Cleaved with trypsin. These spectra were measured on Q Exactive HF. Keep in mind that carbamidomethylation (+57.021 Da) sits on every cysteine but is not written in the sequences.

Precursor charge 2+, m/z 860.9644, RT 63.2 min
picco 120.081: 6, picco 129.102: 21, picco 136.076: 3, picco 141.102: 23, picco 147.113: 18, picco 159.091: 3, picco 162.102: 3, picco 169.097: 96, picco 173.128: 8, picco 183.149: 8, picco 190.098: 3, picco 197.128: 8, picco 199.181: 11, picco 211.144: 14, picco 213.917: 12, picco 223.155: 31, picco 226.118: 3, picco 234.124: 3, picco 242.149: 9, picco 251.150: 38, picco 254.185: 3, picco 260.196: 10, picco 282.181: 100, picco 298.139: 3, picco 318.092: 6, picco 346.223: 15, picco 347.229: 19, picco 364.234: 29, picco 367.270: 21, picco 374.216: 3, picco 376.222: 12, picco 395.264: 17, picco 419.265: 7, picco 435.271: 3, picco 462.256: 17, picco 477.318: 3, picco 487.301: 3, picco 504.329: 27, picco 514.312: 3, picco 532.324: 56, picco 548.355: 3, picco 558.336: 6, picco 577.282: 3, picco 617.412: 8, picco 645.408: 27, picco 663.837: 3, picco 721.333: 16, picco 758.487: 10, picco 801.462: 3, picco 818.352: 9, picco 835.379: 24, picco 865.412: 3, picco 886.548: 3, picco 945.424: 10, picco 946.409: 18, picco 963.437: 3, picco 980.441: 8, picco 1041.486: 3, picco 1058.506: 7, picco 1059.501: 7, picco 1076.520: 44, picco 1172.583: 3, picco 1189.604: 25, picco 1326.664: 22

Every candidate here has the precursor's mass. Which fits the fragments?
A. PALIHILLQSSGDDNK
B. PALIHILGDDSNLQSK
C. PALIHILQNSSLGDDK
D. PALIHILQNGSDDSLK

Select D (PALIHILQNGSDDSLK).

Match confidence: high
Matched peaks:
129.102: y1-H2O
141.102: a2
147.113: y1
169.097: b2
223.155: int(IH-CO)
242.149: int(LQ)
251.150: int(IH)
254.185: a3
260.196: y2
282.181: b3
318.092: int(SDD)
347.229: y3
364.234: int(LIH)
367.270: a4
395.264: b4
435.271: int(ALIH)
462.256: y4
477.318: int(LIHI)
504.329: a5
514.312: b5-H2O
532.324: b5
577.282: y5
617.412: a6
645.408: b6
663.837: y12(2+)
721.333: y7
758.487: b7
818.352: y8-NH3
835.379: y8
886.548: b8
945.424: y9-H2O
946.409: y9-NH3
963.437: y9
1058.506: y10-H2O
1059.501: y10-NH3
1076.520: y10
1172.583: y11-NH3
1189.604: y11
1326.664: y12